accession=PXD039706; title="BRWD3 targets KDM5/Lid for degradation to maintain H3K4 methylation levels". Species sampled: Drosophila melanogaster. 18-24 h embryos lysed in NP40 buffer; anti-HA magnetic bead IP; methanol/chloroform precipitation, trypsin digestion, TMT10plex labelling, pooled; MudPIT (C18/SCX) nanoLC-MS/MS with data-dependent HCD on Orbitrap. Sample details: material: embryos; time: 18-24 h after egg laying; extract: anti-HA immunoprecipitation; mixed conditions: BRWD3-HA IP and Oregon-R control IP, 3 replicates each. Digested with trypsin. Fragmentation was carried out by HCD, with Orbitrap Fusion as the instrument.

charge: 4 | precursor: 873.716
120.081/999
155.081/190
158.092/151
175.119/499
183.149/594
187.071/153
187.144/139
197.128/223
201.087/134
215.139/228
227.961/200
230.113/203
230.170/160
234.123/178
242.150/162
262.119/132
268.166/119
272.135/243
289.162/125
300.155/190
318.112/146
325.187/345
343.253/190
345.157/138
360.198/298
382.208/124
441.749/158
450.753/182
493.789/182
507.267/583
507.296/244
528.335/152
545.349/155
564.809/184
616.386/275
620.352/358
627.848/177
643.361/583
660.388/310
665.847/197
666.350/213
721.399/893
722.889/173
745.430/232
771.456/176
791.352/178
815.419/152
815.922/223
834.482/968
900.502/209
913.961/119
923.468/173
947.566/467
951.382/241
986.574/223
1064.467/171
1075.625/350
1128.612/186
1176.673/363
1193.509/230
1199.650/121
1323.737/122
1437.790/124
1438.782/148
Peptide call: IANDK(tmt)ELDAMLGEASGPINFTQLLTLFANR
Confidence: very strong, 99%
Calculated mass: 3490.8333 Da | Intensity explained: 72% | Organism: Drosophila melanogaster | Residues whose order the peaks leave open: I1-K5, L11-E13, A14-I18
Explained peaks:
immonium F	120.081
int GP	155.081
y1-NH3	158.092
y1	175.119
int DA	187.071
int LT-CO	187.144
int LT-H2O	197.128
int EA	201.087
int LT	215.139
int TQ	230.113
intact tag	230.170
int NF-CO	234.123
int QL	242.150
int NF	262.119
int GPI	268.166
y2-NH3	272.135
y2	289.162
int LDA	300.155
int DAM	318.112
int PIN	325.187
y3	360.198
int GPIN	382.208
b6-H2O^2+	441.749
b6^2+	450.753
y4	507.267
b7^2+	507.296
b8^2+	564.809
y5	620.352
b10^2+	665.847
b10^2+ 13C	666.350
y6	721.399
b5	771.456
b13^2+	815.419
b13^2+ 13C	815.922
y7	834.482
b6	900.502
b16-H2O^2+	913.961
y8	947.566
y9	1075.625
b8	1128.612
y10	1176.673
b9	1199.650
y11	1323.737
y12	1437.790
y12 13C	1438.782